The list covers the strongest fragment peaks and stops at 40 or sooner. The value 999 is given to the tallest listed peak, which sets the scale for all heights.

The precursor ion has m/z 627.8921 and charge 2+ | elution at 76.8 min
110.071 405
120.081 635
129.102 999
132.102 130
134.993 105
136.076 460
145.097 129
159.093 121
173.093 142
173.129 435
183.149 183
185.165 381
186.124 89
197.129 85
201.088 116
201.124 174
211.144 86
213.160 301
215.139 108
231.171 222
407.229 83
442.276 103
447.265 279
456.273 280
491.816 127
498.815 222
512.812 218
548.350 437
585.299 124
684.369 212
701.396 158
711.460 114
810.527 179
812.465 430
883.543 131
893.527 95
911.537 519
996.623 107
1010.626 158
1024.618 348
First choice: [+42.0106]-ASLDRVKVLVL
Conf.: 99%
Could also be: n/a
Molecular formula: C57H103N15O16
Calculated mass: 1253.7707 Da
Bond coverage: 7 of 10
Protein match: Rab-like protein 3 (RABL3, Q5HYI8)
Species: Homo sapiens
Precursor neutral mass: 1253.770 Da
Peak annotations: 132.10 = y1; 173.09 = a2; 201.09 = b2; 213.16 = y2-H2O; 231.17 = y2; 447.27 = b8-H2O^2+; 456.27 = b8^2+; 512.81 = b9^2+; 585.30 = b5; 684.37 = b6; 812.47 = b7; 883.54 = a8; 893.53 = b8-H2O; 911.54 = b8; 996.62 = a9; 1024.62 = b9

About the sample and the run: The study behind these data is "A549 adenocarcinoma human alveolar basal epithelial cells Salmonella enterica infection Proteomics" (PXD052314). The study covers Escherichia coli and Homo sapiens. Sample conditions: strain: A549; material: cells. The peptides were measured without protease digestion. Fragmentation: HCD; instrument: Orbitrap Exploris 480.